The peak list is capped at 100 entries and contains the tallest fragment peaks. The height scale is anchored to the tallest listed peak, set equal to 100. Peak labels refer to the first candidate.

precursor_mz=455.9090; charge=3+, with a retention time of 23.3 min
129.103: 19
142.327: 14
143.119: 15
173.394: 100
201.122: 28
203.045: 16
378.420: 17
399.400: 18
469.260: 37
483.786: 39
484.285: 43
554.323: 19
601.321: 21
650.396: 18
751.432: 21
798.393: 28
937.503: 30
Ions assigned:
650.396 y5
751.432 y6
937.503 y8
469.260 y8^2+
129.103 y1-H2O
Sequence: NGSGLGETFTVRK (strong, 90%)
PTMs: none; Calculated mass: 1364.7048 Da; Share of listed intensity explained: 26%; Backbone bonds with an ion: 3 of 12; Source protein: Large ribosomal subunit protein bL19 (rplS, A0A0D8FVM7); Protein positions: 50-62; Protein's organism: Ferrimicrobium acidiphilum; Neutral mass: 1364.705 Da; Order taken from the database: N1-L5, G6-E7, F9-K13

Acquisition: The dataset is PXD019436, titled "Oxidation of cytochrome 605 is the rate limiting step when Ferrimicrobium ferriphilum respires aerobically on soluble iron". Material from Ferrimicrobium acidiphilum DSM 19497 was analysed. Experimental condition: run type: fraction series; strain: DSM 19497; material: cells; fraction: basic reverse phase fraction 08. The enzyme used for digestion was trypsin. The peptide ions were fragmented by HCD; the mass spectrometer was Orbitrap Fusion.